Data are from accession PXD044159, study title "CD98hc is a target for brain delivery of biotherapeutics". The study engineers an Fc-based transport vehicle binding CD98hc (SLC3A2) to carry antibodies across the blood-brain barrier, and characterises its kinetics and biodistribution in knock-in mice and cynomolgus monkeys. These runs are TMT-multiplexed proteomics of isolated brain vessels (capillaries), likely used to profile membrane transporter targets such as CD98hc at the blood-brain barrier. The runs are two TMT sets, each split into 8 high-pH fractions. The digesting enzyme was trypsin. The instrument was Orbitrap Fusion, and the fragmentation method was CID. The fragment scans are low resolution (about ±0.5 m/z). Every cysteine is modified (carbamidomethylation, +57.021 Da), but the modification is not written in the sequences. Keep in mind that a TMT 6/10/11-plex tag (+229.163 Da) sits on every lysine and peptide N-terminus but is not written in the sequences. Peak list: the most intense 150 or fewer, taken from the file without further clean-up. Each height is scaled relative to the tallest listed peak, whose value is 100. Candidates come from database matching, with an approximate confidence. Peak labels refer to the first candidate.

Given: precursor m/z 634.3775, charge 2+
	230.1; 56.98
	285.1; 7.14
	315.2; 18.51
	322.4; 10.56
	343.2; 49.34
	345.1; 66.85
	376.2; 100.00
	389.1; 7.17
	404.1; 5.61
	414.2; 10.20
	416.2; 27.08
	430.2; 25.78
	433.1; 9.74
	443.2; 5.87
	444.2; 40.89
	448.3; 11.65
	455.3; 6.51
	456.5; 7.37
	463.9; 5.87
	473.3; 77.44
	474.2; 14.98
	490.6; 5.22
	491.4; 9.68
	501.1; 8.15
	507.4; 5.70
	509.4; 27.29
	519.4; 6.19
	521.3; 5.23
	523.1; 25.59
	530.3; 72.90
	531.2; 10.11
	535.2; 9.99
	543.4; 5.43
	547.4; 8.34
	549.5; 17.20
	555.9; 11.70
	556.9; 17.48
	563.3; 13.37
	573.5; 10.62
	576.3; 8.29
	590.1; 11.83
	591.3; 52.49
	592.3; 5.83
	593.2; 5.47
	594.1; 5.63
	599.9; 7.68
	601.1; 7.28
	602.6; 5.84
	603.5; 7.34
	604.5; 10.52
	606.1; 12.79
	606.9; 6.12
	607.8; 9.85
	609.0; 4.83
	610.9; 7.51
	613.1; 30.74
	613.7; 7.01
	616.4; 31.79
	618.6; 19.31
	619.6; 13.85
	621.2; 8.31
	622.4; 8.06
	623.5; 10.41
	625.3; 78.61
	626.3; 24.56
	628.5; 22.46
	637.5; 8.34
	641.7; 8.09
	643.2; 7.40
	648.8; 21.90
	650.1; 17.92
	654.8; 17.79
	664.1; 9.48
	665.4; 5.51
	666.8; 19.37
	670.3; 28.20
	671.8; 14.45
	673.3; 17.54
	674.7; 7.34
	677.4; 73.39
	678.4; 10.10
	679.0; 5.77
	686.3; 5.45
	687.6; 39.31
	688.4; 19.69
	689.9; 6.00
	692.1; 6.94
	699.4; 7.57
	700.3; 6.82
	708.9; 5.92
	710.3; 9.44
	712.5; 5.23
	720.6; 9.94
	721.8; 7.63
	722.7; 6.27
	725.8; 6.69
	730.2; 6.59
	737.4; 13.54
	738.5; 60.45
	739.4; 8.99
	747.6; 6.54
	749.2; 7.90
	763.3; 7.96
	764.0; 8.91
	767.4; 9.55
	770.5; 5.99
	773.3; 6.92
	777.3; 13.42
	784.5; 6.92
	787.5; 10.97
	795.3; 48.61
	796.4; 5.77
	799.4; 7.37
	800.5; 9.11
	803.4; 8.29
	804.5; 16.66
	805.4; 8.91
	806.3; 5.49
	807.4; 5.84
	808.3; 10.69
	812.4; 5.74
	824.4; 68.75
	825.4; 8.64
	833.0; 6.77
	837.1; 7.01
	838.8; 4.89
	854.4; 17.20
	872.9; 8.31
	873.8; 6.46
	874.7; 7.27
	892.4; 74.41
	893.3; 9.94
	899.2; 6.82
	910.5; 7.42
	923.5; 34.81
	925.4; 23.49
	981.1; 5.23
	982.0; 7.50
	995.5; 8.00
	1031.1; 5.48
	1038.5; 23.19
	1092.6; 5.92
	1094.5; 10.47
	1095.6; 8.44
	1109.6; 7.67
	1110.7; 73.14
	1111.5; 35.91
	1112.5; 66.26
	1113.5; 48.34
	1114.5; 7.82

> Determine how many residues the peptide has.
The peptide is 7 residues long.

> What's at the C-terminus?
K, lysine.

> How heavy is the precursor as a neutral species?
From (m/z − 1.00728) × 2 we get 1266.740 Da.

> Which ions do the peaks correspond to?
y1 376.2; y2 473.3; y3 530.3; y4 677.4; y5 824.4; y6 923.5; b1 345.1; b2 444.2; b3 591.3; b4 738.5; b5 795.3; b6 892.4; y2-H2O 455.3; y5-NH3 807.4; a2 416.2; a3 563.3; precursor-H2O(2+) 625.3; y2 M+1 474.2; y3 M+1 531.2; b3 M+1 592.3; y4 M+1 678.4; b4 M+1 739.4; b5 M+1 796.4; y5 M+1 825.4; b6 M+1 893.3

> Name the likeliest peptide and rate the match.
DVFFGPK
Chance of being right: 99%

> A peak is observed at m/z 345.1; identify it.
The identity of the m/z 345.1 peak is b1: the first residue (D), charge 1+.